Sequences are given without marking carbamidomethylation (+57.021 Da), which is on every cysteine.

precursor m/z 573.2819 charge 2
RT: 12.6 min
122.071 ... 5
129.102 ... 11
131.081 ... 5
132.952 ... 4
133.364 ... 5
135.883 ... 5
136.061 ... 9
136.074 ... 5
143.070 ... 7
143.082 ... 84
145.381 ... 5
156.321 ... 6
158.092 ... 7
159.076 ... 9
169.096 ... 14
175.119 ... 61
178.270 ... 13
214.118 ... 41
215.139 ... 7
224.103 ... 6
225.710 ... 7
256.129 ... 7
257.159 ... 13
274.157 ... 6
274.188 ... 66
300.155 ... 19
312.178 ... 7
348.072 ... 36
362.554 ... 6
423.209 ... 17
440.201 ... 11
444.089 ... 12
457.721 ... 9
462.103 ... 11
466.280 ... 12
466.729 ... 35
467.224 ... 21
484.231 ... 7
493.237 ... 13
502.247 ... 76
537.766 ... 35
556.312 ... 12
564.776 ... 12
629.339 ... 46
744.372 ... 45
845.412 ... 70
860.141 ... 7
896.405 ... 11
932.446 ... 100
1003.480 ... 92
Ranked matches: {"AAASTDYYKR": "99%"}
Error: -1.8 ppm | Matched intensity: 68% | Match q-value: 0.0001 | Protein: Pyruvate dehydrogenase E1 component subunit alpha, somatic form, mitochondrial (Pdha1, P35486) | Protein positions: 236-245 | Species: Mus musculus | Stretches of unproven order: Y8-K9
Assigned peaks: y7 = 932.446, y8 = 1003.480, b2 = 143.082, y8²⁺ = 502.247, y6 = 845.412, y1 = 175.119, y4 = 629.339, y5 = 744.372, b3 = 214.118, y7²⁺ = 466.729, y9²⁺ = 537.766, y6²⁺ = 423.209, y8-H2O²⁺ = 493.237, y3 = 466.280, parent-NH3²⁺ = 564.776, y7-H2O²⁺ = 457.721, internal AS = 159.076, y1-NH3 = 158.092, Y immonium = 136.074, internal AS-CO = 131.081

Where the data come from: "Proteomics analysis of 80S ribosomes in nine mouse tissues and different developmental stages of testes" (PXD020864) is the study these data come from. Species of origin: Mus musculus. Recorded for this sample: material: brain; time: adult; extract: 80S ribosome (monosome) proteins. Proteolysis was carried out with trypsin. MS instrument: Orbitrap Fusion Lumos | fragmentation: HCD.